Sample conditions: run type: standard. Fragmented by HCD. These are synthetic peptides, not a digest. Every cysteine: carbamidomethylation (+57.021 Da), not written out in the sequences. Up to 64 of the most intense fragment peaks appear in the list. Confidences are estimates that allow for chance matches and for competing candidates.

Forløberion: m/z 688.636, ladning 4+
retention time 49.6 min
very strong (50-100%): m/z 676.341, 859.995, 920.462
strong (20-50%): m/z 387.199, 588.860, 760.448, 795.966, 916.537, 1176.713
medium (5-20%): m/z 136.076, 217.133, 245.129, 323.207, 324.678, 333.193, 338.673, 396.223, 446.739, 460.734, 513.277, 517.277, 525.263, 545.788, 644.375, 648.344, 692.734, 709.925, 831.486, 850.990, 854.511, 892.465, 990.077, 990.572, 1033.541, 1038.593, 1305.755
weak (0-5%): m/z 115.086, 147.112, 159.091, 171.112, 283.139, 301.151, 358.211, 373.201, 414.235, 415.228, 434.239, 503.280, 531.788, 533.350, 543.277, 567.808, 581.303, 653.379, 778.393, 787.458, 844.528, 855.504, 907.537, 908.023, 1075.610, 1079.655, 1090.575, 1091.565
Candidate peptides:
1. REGIGYPFLGAATIEPPKPIPLTWK (0.99)
Mods: none; Molecular formula: C132H203N31O33; Explained intensity: 91%; Residues the ladder does not order: R1-G5, P17-K18, P19-I20, P21-L22
Matched peaks: 859.995 y16++; 676.341 b6; 920.462 b8; 916.537 y17++; 588.860 y10++; 1176.713 y10; 795.966 y14++; 387.199 b7++; 760.448 y13++; 513.277 b5; 831.486 y15++; 644.375 y5; 136.076 Imm-Y; 217.133 int(PF-CO); 692.734 y19+++; 648.344 a6; 245.129 int(PF); 545.788 b10++; 990.572 y18++ 13C; 460.734 b8++; 850.990 y16-H2O++; 709.925 y12++; 854.511 y7; 892.465 a8; 333.193 y2; 990.077 y18++; 517.277 b9++; 338.673 b6++; 1038.593 y19++; 1033.541 b9; 1305.755 y11; 323.207 int(PPK); 434.239 y3; 358.211 int(PFL); 653.379 y11++; 301.151 int(GAAT); 1090.575 b10; 1079.655 y9; 907.537 y17-H2O++; 908.023 y17-NH3++; 159.091 Imm-W; 147.112 y1; 787.458 y14-NH3++; 171.112 int(GI); 581.303 b11++